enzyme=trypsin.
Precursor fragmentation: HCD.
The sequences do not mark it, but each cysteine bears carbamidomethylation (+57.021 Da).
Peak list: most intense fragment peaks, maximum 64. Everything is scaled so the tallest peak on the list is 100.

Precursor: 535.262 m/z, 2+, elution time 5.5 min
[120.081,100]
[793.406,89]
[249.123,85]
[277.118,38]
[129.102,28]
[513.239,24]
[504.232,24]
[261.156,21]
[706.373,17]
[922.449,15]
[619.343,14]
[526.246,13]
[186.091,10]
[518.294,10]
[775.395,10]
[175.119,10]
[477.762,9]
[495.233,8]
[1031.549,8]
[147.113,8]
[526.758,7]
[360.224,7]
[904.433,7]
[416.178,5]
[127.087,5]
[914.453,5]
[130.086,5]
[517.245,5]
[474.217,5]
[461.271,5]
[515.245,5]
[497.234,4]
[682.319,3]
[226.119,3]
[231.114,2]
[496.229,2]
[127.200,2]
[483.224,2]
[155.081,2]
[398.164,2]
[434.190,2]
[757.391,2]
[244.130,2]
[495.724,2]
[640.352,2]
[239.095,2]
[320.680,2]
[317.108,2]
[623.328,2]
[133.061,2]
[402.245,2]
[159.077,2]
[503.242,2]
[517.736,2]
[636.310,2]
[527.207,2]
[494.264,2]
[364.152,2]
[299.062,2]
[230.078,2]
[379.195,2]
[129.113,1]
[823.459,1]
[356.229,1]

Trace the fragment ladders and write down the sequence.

The neutral mass calculated from the precursor m/z 535.262 and charge 2+ is 1068.509 Da.

y ladder as read from the C-terminus, with water plus a proton (19.018) as the base:
y1 147.113: +128.095 = K
y2 261.156: +114.043 = N
y3 360.224: +99.068 = V
y4 461.271: +101.047 = T
y5 518.294: +57.023 = G
y6 619.343: +101.049 = T
y7 706.373: +87.030 = S
y8 793.406: +87.033 = S
y9 922.449: +129.043 = E
MH+ exceeds the last y ion by 147.07, corresponding to F

Series: b; read from: N-terminus; start: a proton (1.007):
b2 277.118: +276.111 = a gap that could be E + F
b3 364.152: +87.034 = S

Spectrum assigned to FESSTGTVNK (calc. 1068.509 Da).

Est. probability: 0.99
Peak assignments:
120.08 → imm F
793.41 → y8
249.12 → a2
277.12 → b2
129.10 → y1-H2O
261.16 → y2
706.37 → y7
922.45 → y9
619.34 → y6
518.29 → y5
775.40 → y8-H2O
147.11 → y1
360.22 → y3
904.43 → y9-H2O
130.09 → y1-NH3
461.27 → y4
244.13 → y2-NH3
159.08 → internal TG
364.15 → b3